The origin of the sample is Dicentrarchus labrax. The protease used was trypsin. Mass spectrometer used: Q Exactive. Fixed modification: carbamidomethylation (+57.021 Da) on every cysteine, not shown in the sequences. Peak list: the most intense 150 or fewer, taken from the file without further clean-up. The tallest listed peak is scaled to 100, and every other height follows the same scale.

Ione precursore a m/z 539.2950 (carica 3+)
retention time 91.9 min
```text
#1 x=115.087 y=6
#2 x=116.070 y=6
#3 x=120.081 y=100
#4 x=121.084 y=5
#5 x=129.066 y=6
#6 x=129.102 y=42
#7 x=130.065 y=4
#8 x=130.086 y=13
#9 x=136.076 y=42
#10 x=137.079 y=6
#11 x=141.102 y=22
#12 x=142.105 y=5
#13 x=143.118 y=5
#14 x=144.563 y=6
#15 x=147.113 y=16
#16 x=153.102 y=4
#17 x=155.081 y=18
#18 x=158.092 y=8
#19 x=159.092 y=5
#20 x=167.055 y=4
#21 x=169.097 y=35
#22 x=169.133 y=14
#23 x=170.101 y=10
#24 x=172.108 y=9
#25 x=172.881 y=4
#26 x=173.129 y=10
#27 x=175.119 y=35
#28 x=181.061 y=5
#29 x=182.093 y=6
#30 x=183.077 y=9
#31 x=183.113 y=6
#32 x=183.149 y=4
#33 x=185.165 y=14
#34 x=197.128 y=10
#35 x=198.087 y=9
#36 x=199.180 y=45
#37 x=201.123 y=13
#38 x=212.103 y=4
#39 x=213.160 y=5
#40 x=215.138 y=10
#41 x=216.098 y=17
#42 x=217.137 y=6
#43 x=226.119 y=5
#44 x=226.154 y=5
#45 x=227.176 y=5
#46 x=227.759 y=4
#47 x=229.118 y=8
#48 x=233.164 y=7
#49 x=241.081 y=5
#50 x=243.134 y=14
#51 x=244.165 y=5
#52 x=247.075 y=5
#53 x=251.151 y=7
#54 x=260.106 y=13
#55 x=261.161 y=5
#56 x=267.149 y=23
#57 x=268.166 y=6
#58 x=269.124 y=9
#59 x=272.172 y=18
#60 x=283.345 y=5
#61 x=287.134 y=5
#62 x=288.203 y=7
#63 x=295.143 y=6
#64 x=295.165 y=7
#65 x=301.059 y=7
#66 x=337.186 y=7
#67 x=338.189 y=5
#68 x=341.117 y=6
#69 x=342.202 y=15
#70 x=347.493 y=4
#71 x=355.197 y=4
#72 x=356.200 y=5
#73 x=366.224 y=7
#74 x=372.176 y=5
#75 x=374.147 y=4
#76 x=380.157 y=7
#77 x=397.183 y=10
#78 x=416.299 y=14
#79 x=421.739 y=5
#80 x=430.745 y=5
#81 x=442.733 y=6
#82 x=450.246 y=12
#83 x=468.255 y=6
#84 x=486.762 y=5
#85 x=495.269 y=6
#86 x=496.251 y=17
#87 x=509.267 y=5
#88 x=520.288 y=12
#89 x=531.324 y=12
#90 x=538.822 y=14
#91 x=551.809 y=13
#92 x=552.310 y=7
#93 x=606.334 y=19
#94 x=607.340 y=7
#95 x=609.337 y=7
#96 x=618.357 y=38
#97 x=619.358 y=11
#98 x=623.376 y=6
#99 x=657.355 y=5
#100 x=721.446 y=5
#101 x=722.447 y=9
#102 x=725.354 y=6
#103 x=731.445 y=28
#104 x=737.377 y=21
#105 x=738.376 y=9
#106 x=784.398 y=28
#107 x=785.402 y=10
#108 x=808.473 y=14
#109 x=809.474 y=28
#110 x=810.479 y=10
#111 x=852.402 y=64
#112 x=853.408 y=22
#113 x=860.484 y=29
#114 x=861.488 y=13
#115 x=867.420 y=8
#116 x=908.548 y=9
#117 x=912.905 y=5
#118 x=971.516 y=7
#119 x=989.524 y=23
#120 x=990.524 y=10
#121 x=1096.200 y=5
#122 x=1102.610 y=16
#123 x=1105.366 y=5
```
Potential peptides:
1. QASQVLEELSDKLR, firm
Modified residues: none
Monoisotopic mass: 1614.8577 Da
Mass error: +3.4 ppm
Intensity explained: 27%
Bonds covered: 10 of 13
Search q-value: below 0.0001
Order not fixed by the main ion series: Q1-S3, Q4-V5
Ion assignments: y1 (175.12), y2 (288.20), y3 (416.30), y4 (531.32), y5 (618.36), y6 (731.45), y6++ (366.22), y7 (860.48), y7++ (430.75), y8 (989.52), y8++ (495.27), y9 (1102.61), y9++ (551.81), b3 (287.13), y1-NH3 (158.09), y7-H2O++ (421.74), y8-H2O (971.52), b2-H2O (182.09), b2-NH3 (183.08), b3-H2O (269.12), b4-H2O (397.18), b5-H2O (496.25), b6-H2O (609.34), b8-H2O (867.42), a2 (172.11), int. VLE (342.20), int. LEE (372.18), y9++ isotope (552.31), y5 isotope (619.36), y7 isotope (861.49), y8 isotope (990.52)